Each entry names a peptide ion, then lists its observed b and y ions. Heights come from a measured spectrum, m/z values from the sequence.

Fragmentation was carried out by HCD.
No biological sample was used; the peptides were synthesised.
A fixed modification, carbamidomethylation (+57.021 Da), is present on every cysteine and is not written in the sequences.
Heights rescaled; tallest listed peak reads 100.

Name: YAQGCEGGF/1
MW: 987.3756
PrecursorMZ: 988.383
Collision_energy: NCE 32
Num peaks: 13
166.086 46 y1
223.108 50 y2
235.108 85 b2
280.129 12 y3
363.166 100 b3
409.172 50 y4
420.188 70 b4
569.202 48 y5
580.218 23 b5
626.224 30 y6
709.261 12 b6
754.282 30 y7
825.320 11 y8

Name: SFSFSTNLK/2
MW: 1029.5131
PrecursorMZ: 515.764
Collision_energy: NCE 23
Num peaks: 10
147.113 3 y1
235.108 41 b2
322.140 17 b3
398.714 4 y7++
469.208 2 b4
472.248 5 y8++
475.287 5 y4
562.320 41 y5
709.388 27 y6
796.420 100 y7

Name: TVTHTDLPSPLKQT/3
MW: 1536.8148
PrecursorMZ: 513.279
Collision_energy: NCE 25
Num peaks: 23
120.066 23 y1
201.123 16 b2
248.124 4 y2
293.682 70 y5++
328.156 7 b6++
376.219 10 y3
384.698 9 b7++
385.724 73 y7++
433.224 34 b8++
439.230 2 b4
476.740 17 b9++
489.303 6 y4
540.278 6 b5
586.356 99 y5
645.856 2 b12++
655.305 33 b6
669.357 13 y12++
673.388 29 y6
709.886 13 b13++
718.891 2 y13++
768.389 100 b7
770.441 22 y7
952.473 10 b9

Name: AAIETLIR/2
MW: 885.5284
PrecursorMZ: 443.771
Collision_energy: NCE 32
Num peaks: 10
143.081 16 b2
175.119 16 y1
256.166 6 b3
288.203 7 y2
372.734 1 y6++
401.287 9 y3
502.335 66 y4
631.377 100 y5
744.461 42 y6
815.499 6 y7

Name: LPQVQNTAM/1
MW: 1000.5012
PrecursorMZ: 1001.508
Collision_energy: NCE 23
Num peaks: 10
339.203 12 b3
438.271 30 b4
564.245 31 y5
566.330 58 b5
663.313 22 y6
680.373 55 b6
781.420 72 b7
791.372 14 y7
852.457 100 b8
888.424 28 y8

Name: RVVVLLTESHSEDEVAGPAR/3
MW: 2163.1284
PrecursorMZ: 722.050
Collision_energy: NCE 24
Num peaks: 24
175.119 29 y1
340.745 10 b6++
343.209 14 y3
400.230 42 y4
471.267 44 y5
567.835 70 b10++
570.336 19 y6
584.273 26 y11++
611.351 78 b11++
627.789 100 y12++
675.872 39 b12++
680.482 14 b6
699.378 36 y7
733.386 66 b13++
797.907 45 b14++
814.405 19 y8
847.441 51 b15++
882.960 32 b16++
910.572 48 b8
911.471 28 b17++
943.448 35 y9
997.604 43 b9
1004.521 17 y19++
1030.480 88 y10